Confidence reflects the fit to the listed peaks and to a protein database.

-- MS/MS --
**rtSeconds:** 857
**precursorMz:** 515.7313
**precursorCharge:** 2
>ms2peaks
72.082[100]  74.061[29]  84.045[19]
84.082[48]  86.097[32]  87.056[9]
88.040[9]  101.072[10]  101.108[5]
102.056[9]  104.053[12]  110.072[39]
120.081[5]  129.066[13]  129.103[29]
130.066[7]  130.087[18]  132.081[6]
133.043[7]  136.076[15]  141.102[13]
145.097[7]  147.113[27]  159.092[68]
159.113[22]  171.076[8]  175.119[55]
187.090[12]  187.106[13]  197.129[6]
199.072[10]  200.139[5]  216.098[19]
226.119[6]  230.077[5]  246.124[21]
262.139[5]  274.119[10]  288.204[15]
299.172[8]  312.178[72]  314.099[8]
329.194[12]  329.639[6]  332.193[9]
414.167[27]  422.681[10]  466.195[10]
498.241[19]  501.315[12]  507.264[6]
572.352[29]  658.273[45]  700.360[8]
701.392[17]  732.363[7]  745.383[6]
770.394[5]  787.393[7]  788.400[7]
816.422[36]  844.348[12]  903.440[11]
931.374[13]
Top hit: VSWC(+57.02)ADHR [very strong, 99%]
PTMs: carbamidomethylation on C4
Theoretical neutral mass: 1029.4450 Da
Error: +2.9 ppm
Matched intensity: 49%
Bond coverage: 6 of 7
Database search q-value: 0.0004
Observed mass: 1029.448 Da
Assigned peaks:
| m/z | ion |
|---|---|
| 72.082 | imm(V) |
| 312.178 | y2 |
| 159.092 | imm(W) |
| 175.119 | y1 |
| 658.273 | y5 |
| 110.072 | imm(H) |
| 414.167 | y6-NH3++ |
| 159.113 | a2 |
| 246.124 | internal-SW-CO |
| 498.241 | y4 |
| 931.374 | y7 |
| 187.106 | b2 |
| 844.348 | y6 |
| 422.681 | y6++ |
| 466.195 | y7++ |
| 274.119 | internal-SW |
| 88.040 | imm(D) |
| 133.043 | imm(C(cam)) |
| 329.639 | y5++ |

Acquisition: The digest was prepared with trypsin. Frag. method: HCD.